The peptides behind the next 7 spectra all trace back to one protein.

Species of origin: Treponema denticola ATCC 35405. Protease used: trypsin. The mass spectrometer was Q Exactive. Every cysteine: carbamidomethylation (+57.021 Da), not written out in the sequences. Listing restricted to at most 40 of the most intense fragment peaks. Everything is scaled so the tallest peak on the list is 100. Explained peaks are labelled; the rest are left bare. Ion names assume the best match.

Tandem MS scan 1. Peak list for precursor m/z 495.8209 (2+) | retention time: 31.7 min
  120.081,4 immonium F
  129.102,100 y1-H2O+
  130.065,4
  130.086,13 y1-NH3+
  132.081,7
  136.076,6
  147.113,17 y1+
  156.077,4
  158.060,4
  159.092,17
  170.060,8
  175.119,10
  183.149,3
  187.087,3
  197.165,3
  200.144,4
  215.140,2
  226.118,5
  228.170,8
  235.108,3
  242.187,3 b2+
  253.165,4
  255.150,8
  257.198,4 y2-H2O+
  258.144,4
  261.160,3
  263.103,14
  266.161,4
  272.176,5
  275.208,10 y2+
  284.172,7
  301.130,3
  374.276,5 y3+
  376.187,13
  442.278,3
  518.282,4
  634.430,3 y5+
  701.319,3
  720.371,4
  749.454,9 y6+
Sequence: LKDFIVKK
Match confidence: firm, 99%
Other contenders: none found

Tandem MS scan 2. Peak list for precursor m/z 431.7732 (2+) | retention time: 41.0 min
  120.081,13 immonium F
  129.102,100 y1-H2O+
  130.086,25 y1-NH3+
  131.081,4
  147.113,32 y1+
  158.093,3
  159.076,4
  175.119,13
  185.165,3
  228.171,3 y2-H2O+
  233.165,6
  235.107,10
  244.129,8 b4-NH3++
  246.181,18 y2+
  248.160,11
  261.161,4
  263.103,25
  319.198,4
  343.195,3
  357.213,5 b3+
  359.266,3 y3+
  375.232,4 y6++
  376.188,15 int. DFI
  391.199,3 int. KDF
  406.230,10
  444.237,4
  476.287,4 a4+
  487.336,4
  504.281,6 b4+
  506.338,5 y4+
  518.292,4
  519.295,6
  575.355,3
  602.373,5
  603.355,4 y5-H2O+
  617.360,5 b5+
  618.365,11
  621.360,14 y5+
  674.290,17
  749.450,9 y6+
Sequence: LKDFIVK
Match confidence: firm, 99%
Other contenders: none found

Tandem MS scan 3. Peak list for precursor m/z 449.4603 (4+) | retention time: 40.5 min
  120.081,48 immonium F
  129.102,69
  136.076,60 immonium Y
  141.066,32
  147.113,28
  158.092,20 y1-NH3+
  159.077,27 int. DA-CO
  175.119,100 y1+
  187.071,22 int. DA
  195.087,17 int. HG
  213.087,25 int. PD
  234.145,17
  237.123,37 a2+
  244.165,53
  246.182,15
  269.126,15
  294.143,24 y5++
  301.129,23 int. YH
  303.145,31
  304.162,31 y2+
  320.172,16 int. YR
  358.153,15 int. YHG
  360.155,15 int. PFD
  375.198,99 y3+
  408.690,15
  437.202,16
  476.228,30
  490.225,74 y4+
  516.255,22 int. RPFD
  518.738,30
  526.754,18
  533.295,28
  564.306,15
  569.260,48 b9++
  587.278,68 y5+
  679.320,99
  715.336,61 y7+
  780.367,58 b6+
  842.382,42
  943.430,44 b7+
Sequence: TYRPFDYHGAPDAER
Match confidence: firm, 99%
Other contenders: none found

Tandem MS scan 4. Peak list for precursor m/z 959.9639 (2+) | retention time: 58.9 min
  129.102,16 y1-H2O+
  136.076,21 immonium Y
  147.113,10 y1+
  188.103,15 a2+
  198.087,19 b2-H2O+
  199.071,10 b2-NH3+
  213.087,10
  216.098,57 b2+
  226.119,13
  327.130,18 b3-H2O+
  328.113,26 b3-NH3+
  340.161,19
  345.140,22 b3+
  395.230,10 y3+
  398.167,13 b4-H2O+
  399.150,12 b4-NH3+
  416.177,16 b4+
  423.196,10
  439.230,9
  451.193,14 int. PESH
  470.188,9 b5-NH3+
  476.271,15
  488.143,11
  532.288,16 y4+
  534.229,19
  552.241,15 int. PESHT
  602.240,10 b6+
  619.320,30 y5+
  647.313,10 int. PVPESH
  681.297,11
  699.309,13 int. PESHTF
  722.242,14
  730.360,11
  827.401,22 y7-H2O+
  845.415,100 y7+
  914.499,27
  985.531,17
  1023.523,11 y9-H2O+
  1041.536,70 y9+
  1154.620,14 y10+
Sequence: NTEAADYLPVPESHTFK
Match confidence: firm, 99%
Other contenders: none found

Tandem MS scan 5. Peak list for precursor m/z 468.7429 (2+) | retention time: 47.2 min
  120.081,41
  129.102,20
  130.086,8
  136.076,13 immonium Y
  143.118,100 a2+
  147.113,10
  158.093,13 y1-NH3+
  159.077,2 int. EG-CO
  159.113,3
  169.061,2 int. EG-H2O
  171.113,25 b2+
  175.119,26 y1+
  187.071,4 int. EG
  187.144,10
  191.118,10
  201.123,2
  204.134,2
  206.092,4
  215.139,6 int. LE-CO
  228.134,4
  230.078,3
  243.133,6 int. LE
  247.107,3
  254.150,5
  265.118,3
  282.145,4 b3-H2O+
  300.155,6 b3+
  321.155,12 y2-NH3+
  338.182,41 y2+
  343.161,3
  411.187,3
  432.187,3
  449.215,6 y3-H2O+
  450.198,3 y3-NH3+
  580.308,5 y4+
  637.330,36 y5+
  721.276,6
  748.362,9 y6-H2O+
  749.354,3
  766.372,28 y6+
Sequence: GLEGLEYR
Match confidence: firm, 99%
Other contenders: none found

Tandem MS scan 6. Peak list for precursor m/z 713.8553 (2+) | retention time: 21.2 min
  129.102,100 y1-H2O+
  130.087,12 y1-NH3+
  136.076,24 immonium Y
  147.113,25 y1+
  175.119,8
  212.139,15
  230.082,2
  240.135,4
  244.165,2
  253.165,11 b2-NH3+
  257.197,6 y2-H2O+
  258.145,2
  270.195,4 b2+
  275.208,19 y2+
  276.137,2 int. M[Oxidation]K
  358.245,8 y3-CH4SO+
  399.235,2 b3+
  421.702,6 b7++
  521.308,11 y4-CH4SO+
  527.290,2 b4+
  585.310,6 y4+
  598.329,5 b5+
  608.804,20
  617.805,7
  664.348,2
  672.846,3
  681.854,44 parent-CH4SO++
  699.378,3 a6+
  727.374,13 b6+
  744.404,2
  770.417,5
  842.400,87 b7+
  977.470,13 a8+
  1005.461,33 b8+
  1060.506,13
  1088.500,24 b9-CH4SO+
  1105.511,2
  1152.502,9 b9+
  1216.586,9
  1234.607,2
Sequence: LREQAEDYM[Oxidation]KK
Match confidence: firm, 99%
Other contenders: none found

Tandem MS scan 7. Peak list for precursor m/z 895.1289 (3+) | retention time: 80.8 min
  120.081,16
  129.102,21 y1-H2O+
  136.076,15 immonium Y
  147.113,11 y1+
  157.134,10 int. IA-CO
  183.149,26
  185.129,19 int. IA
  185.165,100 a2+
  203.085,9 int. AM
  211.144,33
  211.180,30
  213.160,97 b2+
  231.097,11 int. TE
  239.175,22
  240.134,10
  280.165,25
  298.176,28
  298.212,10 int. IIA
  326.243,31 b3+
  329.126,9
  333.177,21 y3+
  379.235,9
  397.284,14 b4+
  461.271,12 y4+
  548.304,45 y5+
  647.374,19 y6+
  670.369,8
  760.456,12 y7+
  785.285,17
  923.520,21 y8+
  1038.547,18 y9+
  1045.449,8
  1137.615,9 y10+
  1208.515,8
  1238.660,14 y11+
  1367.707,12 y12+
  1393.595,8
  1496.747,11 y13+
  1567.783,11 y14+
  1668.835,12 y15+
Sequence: VIIAMGSITETAEETVDYLVSKGEK
Match confidence: firm, 99%
Other contenders: none found

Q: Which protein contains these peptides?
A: Pyruvate-ferredoxin oxidoreductase (TDE_2198, Q73KL9).

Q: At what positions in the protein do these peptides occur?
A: TYRPFDYHGAPDAER (257-271), VIIAMGSITETAEETVDYLVSKGEK (272-296), GLEGLEYR (730-737), LREQAEDYMKK (886-896), NTEAADYLPVPESHTFK (947-963), LKDFIVK (981-987), LKDFIVKK (981-988).

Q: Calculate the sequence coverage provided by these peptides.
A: 7% of the protein: 84 of 1201 residues.